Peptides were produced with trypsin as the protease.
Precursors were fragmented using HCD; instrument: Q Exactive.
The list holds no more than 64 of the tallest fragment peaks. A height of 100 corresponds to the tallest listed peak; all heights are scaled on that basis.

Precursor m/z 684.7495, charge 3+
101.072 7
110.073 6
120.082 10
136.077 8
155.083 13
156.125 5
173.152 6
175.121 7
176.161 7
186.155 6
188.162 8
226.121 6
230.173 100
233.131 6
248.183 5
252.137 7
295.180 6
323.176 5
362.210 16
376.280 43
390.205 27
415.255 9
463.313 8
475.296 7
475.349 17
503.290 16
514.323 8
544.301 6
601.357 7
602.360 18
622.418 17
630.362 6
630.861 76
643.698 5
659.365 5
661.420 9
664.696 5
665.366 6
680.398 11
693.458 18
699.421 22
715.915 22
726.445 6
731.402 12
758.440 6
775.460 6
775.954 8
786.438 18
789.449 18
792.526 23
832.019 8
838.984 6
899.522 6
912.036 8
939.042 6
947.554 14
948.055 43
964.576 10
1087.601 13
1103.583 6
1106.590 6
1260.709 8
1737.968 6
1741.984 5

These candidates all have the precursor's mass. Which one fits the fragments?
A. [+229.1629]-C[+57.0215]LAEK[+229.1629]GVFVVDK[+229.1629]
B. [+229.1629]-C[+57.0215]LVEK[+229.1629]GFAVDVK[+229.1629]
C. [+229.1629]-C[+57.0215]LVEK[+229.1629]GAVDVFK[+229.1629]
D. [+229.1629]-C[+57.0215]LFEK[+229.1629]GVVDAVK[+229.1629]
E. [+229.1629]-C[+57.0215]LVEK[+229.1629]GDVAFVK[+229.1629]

Pick E, [+229.1629]-C[+57.0215]LVEK[+229.1629]GDVAFVK[+229.1629]. b and y ions that find a matching peak: 6 for A, 12 for B, 12 for C, 9 for D and 18 for E.

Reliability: 0.99
Assigned peaks: 120.082 [F immonium], 230.173 [tag ion], 362.210 [a1], 376.280 [y1], 390.205 [b1], 475.296 [a2], 475.349 [y2], 503.290 [b2], 602.360 [b3], 622.418 [y3], 630.861 [b7^2], 659.365 [int. EK[+229.1629]GD], 661.420 [y8^2], 680.398 [b8^2], 693.458 [y4], 715.915 [b9^2], 731.402 [b4], 789.449 [b10^2], 792.526 [y5], 832.019 [y11^2], 838.984 [b11^2], 947.554 [y7-NH3], 964.576 [y7], 1260.709 [b7]